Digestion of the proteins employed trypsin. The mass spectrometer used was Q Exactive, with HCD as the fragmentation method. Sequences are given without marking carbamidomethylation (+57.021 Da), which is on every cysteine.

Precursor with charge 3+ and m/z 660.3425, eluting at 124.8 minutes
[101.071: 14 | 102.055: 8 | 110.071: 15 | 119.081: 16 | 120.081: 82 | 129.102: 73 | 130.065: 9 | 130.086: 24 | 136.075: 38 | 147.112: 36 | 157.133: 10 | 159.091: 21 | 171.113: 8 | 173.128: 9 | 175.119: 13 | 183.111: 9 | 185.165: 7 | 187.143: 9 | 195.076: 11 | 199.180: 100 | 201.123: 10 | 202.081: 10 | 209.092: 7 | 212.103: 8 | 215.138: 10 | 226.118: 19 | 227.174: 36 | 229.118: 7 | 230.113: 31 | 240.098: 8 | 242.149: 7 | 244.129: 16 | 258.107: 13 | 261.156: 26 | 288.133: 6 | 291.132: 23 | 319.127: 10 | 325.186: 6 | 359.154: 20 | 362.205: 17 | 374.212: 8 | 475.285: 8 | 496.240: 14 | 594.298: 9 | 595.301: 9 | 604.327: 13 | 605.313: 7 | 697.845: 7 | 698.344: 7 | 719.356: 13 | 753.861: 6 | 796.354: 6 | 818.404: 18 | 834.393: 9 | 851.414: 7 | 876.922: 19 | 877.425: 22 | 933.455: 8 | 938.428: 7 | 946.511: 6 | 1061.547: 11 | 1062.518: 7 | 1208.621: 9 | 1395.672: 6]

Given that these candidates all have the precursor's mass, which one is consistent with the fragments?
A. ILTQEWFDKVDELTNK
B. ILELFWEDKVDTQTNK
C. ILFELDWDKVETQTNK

ILTQEWFDKVDELTNK (A). The number of matched b and y ions is 13 for A, 6 for B and 6 for C.

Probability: 0.99
Fragment matches: 147.112 y1, 261.156 y2, 362.205 y3, 475.285 y4, 604.327 y5, 719.356 y6, 946.511 y8, 1061.547 y9, 1208.621 y10, 697.845 y11++, 876.922 y14++, 933.455 y15++, 227.174 b2, 129.102 y1-H2O, 130.086 y1-NH3, 244.129 y2-NH3, 753.861 y12-NH3++, 851.414 b14-NH3++, 199.180 a2, 187.143 int(LT-CO), 212.103 int(TQ-H2O), 215.138 int(LT), 230.113 int(TQ), 240.098 int(QE-H2O), 258.107 int(QE), 359.154 int(TQE), 101.071 imm(Q), 102.055 imm(E), 120.081 imm(F), 159.091 imm(W), 698.344 y11++ M+1, 877.425 y14++ M+1